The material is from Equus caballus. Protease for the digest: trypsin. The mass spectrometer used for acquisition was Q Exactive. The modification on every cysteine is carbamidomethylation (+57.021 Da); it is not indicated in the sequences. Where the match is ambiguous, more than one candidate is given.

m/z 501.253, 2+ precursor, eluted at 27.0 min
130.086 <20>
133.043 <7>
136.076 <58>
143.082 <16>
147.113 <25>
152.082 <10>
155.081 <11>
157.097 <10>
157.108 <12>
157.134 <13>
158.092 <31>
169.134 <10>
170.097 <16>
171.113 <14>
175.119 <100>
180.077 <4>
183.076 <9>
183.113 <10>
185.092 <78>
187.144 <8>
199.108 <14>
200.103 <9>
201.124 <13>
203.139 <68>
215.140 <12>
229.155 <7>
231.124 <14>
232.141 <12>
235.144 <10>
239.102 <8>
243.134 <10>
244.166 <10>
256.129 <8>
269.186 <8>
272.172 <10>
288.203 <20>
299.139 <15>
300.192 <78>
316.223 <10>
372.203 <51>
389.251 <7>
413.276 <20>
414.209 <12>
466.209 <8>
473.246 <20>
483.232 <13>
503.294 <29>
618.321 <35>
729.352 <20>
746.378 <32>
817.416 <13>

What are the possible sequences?
(+42.01)-AAAQDNTLR
Estimated confidence: very strong, 99%
Alternatives: none

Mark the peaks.
157.097 a(2); 157.108 y(1)-H2O; 158.092 y(1)-NH3; 175.119 y(1); 185.092 b(2); 256.129 b(3); 288.203 y(2); 389.251 y(3); 503.294 y(4); 618.321 y(5); 729.352 y(6)-NH3; 746.378 y(6); 817.416 y(7)

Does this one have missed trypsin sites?
There are none.

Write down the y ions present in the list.
y1, y2, y3, y4, y5, y6 and y7.